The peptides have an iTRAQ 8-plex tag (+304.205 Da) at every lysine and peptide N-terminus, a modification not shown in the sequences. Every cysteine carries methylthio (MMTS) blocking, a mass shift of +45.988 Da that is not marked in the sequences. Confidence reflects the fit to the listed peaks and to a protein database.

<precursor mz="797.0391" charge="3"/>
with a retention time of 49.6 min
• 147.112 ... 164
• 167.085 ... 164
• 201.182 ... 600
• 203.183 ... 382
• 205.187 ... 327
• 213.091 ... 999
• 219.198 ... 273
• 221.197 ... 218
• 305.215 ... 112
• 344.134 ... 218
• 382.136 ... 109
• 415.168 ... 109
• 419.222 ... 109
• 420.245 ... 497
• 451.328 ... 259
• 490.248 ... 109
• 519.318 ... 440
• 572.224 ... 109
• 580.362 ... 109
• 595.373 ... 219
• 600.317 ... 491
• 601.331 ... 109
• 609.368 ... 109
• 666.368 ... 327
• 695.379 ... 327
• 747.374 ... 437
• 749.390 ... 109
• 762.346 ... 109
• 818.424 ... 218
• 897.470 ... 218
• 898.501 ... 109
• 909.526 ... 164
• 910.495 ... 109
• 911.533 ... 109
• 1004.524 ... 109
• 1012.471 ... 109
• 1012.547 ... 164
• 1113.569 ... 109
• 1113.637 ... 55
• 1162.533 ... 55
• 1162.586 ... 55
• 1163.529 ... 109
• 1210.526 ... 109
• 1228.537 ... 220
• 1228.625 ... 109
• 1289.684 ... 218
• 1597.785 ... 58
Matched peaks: y2 +CK = 600.317 | y3 +F = 747.374 | y4 +A = 818.424 | b1 +D = 420.245 | b2 +V = 519.318 | b3 +F = 666.368 | b6 +SGS = 897.470 | b7 +D = 1012.471 | int. PDMA = 415.168 | tag ion = 305.215
Possible identities:
1) DVFSGSDTDPDMAFCK - 0.99
Mods: only the fixed ones | Elemental formula: C88[13C]14H157N23[15N]2O34S3 | Calculated monoisotopic mass: 2388.0897 Da | Precursor mass error: +2.4 ppm | Matched intensity: 30% | Backbone bonds with an ion: 8 of 15 | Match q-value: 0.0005 | Protein: Multifunctional procollagen lysine hydroxylase and glycosyltransferase LH3 (PLOD3, O60568) | Precursor neutral mass: 2388.095 Da

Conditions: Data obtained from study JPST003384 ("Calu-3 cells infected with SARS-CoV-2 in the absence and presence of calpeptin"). Derived from Homo sapiens. Sample details: strain: Calu-3; material: cells. Proteins were digested with trypsin. MS/MS acquired on TripleTOF 5600.